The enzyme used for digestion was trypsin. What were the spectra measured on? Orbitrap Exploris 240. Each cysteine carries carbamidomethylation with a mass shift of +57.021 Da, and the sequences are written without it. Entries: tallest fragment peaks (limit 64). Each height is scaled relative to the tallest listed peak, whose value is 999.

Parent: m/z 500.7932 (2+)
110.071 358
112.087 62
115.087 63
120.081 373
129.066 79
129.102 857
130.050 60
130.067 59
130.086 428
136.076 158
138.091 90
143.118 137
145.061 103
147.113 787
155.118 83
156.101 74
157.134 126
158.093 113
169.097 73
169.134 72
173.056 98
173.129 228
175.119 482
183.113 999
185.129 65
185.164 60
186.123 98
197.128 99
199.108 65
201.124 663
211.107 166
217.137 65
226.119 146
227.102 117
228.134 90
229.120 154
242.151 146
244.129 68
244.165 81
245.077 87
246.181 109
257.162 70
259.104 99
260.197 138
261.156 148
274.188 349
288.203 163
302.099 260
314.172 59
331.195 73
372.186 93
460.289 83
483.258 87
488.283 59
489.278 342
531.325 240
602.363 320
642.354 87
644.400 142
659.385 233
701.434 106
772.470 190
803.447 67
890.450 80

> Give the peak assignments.
112.087 = imm. R-17, 158.093 = y1-17, 175.119 = y1, 201.124 = a2, 211.107 = b2-18, 229.120 = b2, 257.162 = y5-18^2+, 460.289 = y4, 531.325 = y5, 642.354 = y6-17, 659.385 = y6, 772.470 = y7

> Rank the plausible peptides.
#1 EVIQALTAR (confidence 0.99)
Further peaks fit a co-eluting peptide: DGEVIGLSGR, 2+, precursor 501.76. Ions: 173.056 = b2, 302.099 = b3, 489.278 = y5, 602.363 = y6, 701.434 = y7